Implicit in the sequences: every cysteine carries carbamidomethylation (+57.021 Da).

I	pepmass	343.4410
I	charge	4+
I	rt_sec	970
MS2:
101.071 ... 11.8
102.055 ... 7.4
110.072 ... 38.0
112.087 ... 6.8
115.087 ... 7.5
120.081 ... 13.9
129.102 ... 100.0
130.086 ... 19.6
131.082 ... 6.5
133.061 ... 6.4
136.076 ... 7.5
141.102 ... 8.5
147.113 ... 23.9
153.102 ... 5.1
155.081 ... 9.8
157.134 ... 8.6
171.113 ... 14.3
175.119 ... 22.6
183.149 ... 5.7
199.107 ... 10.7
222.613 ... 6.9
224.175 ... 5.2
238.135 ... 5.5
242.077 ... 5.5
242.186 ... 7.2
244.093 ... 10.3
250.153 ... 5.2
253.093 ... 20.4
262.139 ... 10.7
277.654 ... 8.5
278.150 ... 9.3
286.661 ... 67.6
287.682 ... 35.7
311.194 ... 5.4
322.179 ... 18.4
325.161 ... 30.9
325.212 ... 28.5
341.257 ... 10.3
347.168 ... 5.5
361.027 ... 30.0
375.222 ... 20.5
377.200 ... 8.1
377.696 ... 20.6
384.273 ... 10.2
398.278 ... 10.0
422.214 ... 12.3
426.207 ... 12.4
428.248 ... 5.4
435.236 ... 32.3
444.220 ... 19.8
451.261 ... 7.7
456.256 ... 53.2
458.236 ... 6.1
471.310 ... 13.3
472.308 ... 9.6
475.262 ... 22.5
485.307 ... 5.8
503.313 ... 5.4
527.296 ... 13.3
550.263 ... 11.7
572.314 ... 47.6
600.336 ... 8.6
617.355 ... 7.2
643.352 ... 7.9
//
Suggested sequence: KLVGSDQAPGRDK
Match confidence: 99%
Modified residues: none | Error: +2.6 ppm | Explained intensity: 47% | Bonds covered: 10 of 12 | Protein match: Rab-like protein 6 (RABL6, Q3YEC7) | Residues: 7-19 | Taxon: Homo sapiens
Fragment annotation: 101.071 [Imm-Q], 112.087 [Imm-R-NH3], 129.102 [y1-H2O], 130.086 [y1-NH3], 147.113 [y1], 224.175 [b2-H2O], 238.135 [y4^2], 242.186 [b2], 262.139 [y2], 277.654 [y5-H2O^2], 278.150 [y5-NH3^2], 286.661 [y5^2], 322.179 [y6^2], 325.161 [y9^3], 341.257 [b3], 377.200 [y7-H2O^2], 377.696 [y7-NH3^2], 398.278 [b4], 426.207 [PGRD internal], 458.236 [y4-NH3], 475.262 [y4], 485.307 [b5], 572.314 [y5], 600.336 [b6], 643.352 [y6]

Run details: Organism of origin: Homo sapiens. Recorded for this sample: strain: HEK293T; material: cells. Peptides were generated by digestion with trypsin. Peptide fragmentation: HCD.